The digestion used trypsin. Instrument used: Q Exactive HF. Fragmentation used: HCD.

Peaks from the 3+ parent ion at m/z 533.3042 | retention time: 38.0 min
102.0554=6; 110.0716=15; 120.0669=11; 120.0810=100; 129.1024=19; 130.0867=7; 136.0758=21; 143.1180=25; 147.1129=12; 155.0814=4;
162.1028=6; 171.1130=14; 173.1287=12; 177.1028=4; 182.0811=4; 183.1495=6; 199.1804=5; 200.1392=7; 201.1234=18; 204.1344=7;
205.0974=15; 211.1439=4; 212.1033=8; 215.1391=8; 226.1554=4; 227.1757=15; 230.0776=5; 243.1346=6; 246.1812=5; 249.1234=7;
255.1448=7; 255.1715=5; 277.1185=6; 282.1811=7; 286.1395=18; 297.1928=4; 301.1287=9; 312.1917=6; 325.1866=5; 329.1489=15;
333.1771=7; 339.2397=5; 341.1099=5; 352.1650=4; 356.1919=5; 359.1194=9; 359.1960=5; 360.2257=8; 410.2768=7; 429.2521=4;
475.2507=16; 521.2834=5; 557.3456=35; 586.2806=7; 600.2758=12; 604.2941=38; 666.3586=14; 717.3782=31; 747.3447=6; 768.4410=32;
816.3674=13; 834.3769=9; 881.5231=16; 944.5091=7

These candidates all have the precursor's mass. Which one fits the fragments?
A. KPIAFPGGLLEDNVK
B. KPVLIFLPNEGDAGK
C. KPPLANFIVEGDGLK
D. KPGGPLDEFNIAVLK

Candidate A. Count of matched b and y ions: 15 for A, 3 for B, 6 for C and 2 for D.

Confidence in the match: firm
Assigned peaks: [(147.11, "y1"), (246.18, "y2"), (360.23, "y3"), (475.25, "y4"), (604.29, "y5"), (717.38, "y6"), (359.20, "y6 2+"), (944.51, "y9"), (521.28, "y10 2+"), (226.16, "b2"), (339.24, "b3"), (410.28, "b4"), (557.35, "b5"), (768.44, "b8"), (881.52, "b9"), (129.10, "y1-H2O"), (130.09, "y1-NH3"), (586.28, "y5-H2O"), (143.12, "internal GL-CO"), (155.08, "internal PG"), (171.11, "internal GL"), (183.15, "internal PI-CO"), (199.18, "internal LL-CO"), (211.14, "internal PI"), (212.10, "internal PGG"), (215.14, "internal LE-CO"), (227.18, "internal LL"), (230.08, "internal DN"), (243.13, "internal LE"), (282.18, "internal PIA"), (325.19, "internal PGGL"), (329.15, "internal DNV"), (341.11, "internal EDN-H2O"), (359.12, "internal EDN"), (429.25, "internal PIAF"), (102.06, "imm E"), (120.08, "imm F")]